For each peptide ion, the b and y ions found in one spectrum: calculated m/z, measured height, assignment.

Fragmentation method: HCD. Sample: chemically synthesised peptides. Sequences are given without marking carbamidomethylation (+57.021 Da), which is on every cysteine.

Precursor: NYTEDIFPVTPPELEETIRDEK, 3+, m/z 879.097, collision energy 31
147.113; 68 [y1]
276.155; 40 [y2]
278.114; 220 [b2]
379.161; 70 [b3]
508.204; 32 [b4]
547.283; 31 [y4]
623.231; 95 [b5]
679.844; 110 [y11^2]
728.370; 1000 [y12^2]
736.315; 55 [b6]
761.415; 38 [y6]
778.894; 218 [y13^2]
876.954; 365 [y15^2]
883.383; 30 [b7]
890.458; 45 [y7]
950.489; 156 [y16^2]
1019.500; 50 [y8]
1132.584; 60 [y9]
1179.589; 46 [y20^2]
1261.627; 55 [y10]
1358.680; 171 [y11]
1455.733; 498 [y12]
1556.780; 78 [y13]
1752.901; 83 [y15]

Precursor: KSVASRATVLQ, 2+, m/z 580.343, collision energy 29
147.076; 845 [y1]
216.134; 136 [b2]
260.160; 525 [y2]
315.203; 76 [b3]
350.709; 3 [b7^2]
359.229; 34 [y3]
386.240; 54 [b4]
401.233; 54 [b8^2]
450.767; 318 [b9^2]
460.277; 16 [y4]
472.780; 5 [y9^2]
473.272; 8 [b5]
507.309; 1000 [b10^2]
531.314; 11 [y5]
629.373; 26 [b6]
687.415; 28 [y6]
700.410; 26 [b7]
774.447; 128 [y7]
801.458; 57 [b8]
845.484; 244 [y8]
900.526; 245 [b9]
944.552; 245 [y9]
1013.610; 383 [b10]
1031.584; 547 [y10]

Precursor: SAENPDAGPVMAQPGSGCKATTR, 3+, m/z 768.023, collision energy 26
159.076; 112 [b2]
288.119; 106 [b3]
402.162; 211 [b4]
517.756; 152 [y10^2]
617.304; 46 [y12^2]
682.824; 93 [y13^2]
685.279; 37 [b7]
780.885; 199 [y15^2]
809.395; 375 [y16^2]
844.914; 146 [y17^2]
880.431; 30 [y8]
902.427; 143 [y18^2]
950.954; 1000 [y19^2]
1007.975; 139 [y20^2]
1034.505; 194 [y10]
1162.563; 45 [y11]
1233.600; 29 [y12]

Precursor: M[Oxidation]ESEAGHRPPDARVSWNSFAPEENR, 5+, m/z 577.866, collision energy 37
175.119; 185 [y1]
277.085; 106 [b2]
289.162; 211 [y2]
322.654; 520 [y5^2]
358.172; 25 [y6^2]
364.117; 38 [b3]
418.204; 216 [y3]
493.160; 11 [b4]
546.255; 26 [b15^3]
547.247; 364 [y4]
608.281; 35 [b16^3]
612.259; 19 [b11^2]
625.631; 22 [y16^3]
644.300; 1000 [y5]
646.295; 140 [b17^3]
675.306; 58 [b18^3]
715.337; 229 [y6]
831.903; 63 [y14^2]
862.405; 47 [y7]
914.378; 18 [b8]
949.437; 37 [y8]
968.940; 29 [b17^2]
1012.456; 29 [b18^2]
1223.511; 17 [b11]

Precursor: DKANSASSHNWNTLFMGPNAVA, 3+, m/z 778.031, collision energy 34
189.123; 628 [y2]
215.108; 50 [b4^2]
244.129; 382 [b2]
315.166; 246 [b3]
429.209; 123 [b4]
449.704; 45 [b9^2]
506.726; 344 [b10^2]
516.241; 52 [b5]
528.278; 98 [y6]
587.278; 89 [b6]
599.765; 156 [b11^2]
656.787; 276 [b12^2]
674.310; 78 [b7]
707.311; 588 [b13^2]
761.342; 152 [b8]
763.853; 879 [b14^2]
806.387; 68 [y8]
829.891; 172 [y15^2]
837.387; 1000 [b15^2]
898.401; 119 [b9]
902.907; 271 [b16^2]
931.418; 478 [b17^2]
1072.484; 115 [b20^2]